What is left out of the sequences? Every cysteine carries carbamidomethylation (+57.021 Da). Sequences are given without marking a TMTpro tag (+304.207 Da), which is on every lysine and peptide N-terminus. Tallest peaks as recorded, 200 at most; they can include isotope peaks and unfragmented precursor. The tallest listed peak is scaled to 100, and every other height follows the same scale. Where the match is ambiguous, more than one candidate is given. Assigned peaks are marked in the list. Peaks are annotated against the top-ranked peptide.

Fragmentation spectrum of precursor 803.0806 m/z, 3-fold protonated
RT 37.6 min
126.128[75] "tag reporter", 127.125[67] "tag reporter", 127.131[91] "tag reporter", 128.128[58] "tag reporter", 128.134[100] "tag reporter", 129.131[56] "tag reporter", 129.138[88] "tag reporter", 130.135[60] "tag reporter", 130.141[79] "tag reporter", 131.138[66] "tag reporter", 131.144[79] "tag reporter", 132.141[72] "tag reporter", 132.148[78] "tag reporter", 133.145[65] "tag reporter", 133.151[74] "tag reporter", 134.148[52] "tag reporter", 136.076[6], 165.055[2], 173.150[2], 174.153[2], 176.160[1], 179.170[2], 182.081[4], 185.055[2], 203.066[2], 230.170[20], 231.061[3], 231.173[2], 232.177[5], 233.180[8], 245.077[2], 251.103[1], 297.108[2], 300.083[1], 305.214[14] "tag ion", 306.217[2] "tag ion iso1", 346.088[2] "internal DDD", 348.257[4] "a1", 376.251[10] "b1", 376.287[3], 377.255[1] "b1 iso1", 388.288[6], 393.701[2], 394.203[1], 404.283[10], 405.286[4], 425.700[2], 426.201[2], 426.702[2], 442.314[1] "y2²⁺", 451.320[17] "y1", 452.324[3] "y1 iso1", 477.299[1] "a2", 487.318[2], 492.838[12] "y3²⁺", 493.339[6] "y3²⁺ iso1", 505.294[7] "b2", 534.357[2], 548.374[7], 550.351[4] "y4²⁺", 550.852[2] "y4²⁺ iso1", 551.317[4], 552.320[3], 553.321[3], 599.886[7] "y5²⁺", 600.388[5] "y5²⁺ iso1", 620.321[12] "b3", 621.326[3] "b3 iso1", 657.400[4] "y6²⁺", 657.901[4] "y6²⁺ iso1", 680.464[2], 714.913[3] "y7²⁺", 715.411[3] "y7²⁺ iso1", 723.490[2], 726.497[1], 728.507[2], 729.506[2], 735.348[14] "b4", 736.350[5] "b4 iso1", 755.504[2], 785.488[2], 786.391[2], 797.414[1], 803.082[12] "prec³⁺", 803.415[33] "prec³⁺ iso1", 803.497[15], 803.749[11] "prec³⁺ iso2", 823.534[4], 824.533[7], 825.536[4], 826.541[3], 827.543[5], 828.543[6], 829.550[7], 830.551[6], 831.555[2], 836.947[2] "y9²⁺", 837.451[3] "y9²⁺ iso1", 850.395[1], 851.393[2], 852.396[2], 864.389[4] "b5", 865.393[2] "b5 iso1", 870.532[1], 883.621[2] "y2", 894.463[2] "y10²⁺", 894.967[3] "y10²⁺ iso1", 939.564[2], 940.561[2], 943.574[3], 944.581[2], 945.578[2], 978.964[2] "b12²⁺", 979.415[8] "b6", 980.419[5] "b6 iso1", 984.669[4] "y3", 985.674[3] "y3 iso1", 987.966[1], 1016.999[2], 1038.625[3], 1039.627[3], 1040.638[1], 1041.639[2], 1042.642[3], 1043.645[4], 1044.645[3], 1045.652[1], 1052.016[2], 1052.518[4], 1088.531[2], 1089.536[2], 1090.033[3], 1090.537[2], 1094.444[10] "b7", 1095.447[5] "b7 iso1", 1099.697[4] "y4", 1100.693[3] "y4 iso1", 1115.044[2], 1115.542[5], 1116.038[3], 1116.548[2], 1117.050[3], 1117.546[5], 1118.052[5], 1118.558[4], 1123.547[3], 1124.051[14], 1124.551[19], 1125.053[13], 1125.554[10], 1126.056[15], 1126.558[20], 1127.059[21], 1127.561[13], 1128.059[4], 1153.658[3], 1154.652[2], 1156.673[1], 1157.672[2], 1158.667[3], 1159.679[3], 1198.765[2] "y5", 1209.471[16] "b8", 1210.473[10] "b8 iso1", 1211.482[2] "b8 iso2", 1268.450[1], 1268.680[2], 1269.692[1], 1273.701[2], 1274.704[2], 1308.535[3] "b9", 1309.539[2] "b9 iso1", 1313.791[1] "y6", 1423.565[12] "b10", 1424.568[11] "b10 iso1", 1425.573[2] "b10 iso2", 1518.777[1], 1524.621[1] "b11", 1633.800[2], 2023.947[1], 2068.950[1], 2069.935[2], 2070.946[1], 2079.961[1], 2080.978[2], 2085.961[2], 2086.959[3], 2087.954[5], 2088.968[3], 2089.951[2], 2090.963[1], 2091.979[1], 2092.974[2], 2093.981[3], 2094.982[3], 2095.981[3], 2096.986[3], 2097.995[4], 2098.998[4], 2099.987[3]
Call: AEDDEDDDVDTKK
Confidence: very strong, 99%
Mods: only the fixed ones
Theoretical neutral mass: 2406.2220 Da
Mass error: -0.8 ppm
Matched intensity: 75%
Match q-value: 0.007
Source protein: Prothymosin alpha (PTMA, P06454)
Taxon: Homo sapiens
Specificity: one end was not made by the enzyme

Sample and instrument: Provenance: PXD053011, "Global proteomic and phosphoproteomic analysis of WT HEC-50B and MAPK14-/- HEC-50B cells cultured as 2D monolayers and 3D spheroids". The sample originates from Homo sapiens. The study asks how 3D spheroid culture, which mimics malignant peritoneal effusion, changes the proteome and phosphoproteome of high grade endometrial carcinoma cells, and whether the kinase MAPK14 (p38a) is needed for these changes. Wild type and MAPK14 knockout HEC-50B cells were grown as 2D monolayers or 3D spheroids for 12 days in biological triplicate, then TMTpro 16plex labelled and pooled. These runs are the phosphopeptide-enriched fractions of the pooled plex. Experimental condition: strain: HEC-50B; material: cells; time: 12 days culture; extract: phosphopeptides (Fe-NTA enrichment); mixed conditions: wild type and MAPK14 knockout, 2D monolayer and 3D spheroid; fraction: 2. The protease here was trypsin. Spectra were recorded on Orbitrap Exploris 480 using HCD fragmentation.